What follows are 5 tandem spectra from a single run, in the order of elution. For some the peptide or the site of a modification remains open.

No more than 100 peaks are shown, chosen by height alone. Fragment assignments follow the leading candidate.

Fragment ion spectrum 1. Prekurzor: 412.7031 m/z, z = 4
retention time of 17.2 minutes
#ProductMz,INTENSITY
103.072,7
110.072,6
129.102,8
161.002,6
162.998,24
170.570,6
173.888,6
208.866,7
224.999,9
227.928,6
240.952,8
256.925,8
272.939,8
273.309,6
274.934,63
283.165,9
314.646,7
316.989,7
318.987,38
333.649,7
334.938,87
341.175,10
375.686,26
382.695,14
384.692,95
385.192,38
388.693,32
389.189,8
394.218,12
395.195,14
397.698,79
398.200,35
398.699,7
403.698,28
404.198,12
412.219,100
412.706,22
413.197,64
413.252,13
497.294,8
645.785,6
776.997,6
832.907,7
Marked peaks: -
Proposed peptide: unidentified
Neutral mass: 1646.783 Da

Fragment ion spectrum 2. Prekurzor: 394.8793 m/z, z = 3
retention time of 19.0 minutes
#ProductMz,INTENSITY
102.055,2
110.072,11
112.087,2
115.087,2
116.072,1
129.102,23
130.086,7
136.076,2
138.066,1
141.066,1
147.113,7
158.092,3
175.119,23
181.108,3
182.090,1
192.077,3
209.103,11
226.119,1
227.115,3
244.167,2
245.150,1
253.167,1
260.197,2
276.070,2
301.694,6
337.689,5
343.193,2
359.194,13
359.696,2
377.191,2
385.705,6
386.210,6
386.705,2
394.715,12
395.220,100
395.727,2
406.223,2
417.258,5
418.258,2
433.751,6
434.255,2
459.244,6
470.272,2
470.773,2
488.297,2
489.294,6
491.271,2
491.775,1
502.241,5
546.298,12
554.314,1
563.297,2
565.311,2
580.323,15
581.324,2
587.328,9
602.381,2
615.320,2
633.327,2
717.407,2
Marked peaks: -
Proposed peptide: no peptide assigned
Neutral mass: 1181.616 Da

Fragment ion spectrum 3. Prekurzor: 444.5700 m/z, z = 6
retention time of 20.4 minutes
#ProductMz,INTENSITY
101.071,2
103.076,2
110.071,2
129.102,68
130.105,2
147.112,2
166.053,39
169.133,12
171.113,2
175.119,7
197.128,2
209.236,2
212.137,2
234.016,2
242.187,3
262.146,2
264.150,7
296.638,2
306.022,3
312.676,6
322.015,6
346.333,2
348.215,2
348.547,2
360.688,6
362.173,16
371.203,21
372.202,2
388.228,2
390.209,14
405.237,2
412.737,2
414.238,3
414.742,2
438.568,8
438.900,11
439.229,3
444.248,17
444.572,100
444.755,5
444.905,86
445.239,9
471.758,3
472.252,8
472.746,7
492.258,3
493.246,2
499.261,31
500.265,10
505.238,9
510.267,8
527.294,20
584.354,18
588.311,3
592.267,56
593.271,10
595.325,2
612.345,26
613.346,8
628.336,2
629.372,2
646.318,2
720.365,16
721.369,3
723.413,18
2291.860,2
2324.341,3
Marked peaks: -
Proposed peptide: no peptide assigned
Neutral mass: 2661.376 Da

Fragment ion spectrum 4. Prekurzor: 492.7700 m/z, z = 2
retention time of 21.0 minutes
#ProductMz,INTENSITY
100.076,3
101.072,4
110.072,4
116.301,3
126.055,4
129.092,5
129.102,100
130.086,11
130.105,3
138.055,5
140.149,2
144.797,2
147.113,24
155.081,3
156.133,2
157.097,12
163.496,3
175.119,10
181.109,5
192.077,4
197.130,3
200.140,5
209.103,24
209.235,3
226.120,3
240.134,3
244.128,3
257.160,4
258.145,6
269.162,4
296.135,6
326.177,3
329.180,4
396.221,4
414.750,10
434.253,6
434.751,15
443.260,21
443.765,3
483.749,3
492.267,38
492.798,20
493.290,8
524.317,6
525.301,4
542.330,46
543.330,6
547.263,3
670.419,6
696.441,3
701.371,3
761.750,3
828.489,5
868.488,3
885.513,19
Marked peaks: -
Proposed peptide: unassigned
Neutral mass: 983.525 Da

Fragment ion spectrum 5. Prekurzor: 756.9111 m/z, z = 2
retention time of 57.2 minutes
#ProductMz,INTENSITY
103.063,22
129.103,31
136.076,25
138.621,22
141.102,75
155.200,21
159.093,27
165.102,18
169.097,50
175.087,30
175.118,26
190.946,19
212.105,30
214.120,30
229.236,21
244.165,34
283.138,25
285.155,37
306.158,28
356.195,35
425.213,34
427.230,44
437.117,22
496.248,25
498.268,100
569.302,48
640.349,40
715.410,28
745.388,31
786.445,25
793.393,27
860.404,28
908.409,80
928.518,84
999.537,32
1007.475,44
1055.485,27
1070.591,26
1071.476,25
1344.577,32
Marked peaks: -
Proposed peptide: no reliable match
Neutral mass: 1511.808 Da

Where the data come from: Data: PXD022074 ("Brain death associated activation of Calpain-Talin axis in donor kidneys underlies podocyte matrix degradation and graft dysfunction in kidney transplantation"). Derived from Homo sapiens. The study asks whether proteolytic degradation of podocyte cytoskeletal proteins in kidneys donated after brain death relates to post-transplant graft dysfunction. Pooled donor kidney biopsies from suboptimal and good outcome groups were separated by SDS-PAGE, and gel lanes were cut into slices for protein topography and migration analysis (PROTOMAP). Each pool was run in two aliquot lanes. Recorded for this sample: run type: fraction series; material: kidney cortex biopsy, pooled; fraction: gel slice 20. Proteolysis was carried out with trypsin. The mass spectrometer used for acquisition was Q Exactive HF.